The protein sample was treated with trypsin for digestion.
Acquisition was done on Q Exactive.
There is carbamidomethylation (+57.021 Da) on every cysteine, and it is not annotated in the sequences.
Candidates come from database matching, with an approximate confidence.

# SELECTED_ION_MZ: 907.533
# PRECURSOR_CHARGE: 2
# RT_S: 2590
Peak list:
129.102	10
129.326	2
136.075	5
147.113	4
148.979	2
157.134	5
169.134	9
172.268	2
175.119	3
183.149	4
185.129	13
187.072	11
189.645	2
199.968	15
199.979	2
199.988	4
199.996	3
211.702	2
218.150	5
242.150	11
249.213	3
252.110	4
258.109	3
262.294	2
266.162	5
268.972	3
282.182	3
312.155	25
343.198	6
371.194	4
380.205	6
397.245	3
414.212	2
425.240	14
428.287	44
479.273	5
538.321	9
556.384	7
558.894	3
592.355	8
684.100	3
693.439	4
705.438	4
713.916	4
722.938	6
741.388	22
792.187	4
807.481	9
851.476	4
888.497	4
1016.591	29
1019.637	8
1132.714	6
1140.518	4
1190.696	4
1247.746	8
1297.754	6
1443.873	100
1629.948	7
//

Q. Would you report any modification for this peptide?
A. Nope.

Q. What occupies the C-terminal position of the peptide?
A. K, that is, lysine.

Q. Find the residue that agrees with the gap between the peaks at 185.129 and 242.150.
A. gap=57.021; residue=glycine (G); residue mass=57.021

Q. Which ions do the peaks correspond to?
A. 129.102: y1-H2O, 147.113: y1, 157.134: a2, 185.129: b2, 187.072: internal GE, 218.150: y2, 242.150: b3, 252.110: internal NH, 258.109: internal AGE, 266.162: internal HK, 282.182: internal PIA, 312.155: internal PVD, 343.198: a4, 371.194: b4, 380.205: internal NHK, 425.240: internal PVDI, 428.287: y4, 479.273: internal VNHK, 538.321: internal PVDIL, 556.384: y5, 693.439: y6, 713.916: y13-NH3^2+, 807.481: y7, 1019.637: y9, 1132.714: y10, 1247.746: y11, 1443.873: y13, 1629.948: y15

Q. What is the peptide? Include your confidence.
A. LAGEPVDILVNHKPIAK (confidence 0.99)

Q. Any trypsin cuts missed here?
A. No site was missed.

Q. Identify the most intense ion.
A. Identity of m/z 1443.873: y13 - the last 13 residues (PVDILVNHKPIAK), charge 1+.

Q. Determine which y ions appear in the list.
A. y1, y2, y4, y5, y6, y7, y9, y10, y11, y13 and y15.